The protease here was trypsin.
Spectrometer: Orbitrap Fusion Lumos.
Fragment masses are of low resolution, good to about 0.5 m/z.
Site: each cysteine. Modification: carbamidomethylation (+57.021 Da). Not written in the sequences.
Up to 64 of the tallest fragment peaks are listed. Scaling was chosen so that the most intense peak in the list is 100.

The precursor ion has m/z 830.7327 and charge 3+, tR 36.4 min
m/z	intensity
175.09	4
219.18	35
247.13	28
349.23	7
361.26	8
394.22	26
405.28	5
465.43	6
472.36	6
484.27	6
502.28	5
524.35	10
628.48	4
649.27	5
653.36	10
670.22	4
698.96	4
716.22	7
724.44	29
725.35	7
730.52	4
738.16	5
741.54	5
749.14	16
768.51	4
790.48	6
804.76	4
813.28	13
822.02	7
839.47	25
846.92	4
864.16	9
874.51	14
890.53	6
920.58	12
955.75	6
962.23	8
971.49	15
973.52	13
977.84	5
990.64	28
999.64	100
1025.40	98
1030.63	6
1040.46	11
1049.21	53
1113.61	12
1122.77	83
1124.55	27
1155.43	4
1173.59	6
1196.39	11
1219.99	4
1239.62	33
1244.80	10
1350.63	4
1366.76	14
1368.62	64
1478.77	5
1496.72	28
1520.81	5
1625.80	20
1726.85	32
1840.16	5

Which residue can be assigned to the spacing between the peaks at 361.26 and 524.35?
It works out to 163.09, which fits tyrosine (Y) (residue mass 163.06).

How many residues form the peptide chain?
It contains 21 residues.

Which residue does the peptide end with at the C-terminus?
Residue: arginine (R).

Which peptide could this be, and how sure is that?
VFFVGTLTEKEDVGEDAEYWR
Match confidence: 99%

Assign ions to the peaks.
{"175.09": "y_1", "361.26": "y_2", "524.35": "y_3", "653.36": "y_4", "724.44": "y_5", "839.47": "y_6", "1025.40": "y_8", "1124.55": "y_9", "1239.62": "y_10", "1368.62": "y_11", "1496.72": "y_12", "749.14": "y_12^2+", "1625.80": "y_13", "813.28": "y_13^2+", "1726.85": "y_14", "864.16": "y_14^2+", "920.58": "y_15^2+", "999.64": "y_17^2+", "1049.21": "y_18^2+", "1196.39": "y_20^2+", "247.13": "b_2", "394.22": "b_3", "1366.76": "b_12", "1350.63": "y_11-H2O", "1478.77": "y_12-H2O", "962.23": "y_16-H2O^2+", "990.64": "y_17-H2O^2+", "1113.61": "y_19-H2O^2+", "219.18": "a_2", "465.43": "a_4", "1040.46": "y_18-NH3^2+ or y_18-H2O^2+", "1122.77": "y_19^2+ or b_10", "725.35": "y_5 isotope"}

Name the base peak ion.
mz=999.64; ion=y_17^2+; description=the last 17 residues (GTLTEKEDVGEDAEYWR), charge 2+

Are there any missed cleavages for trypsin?
1 altogether: after K10.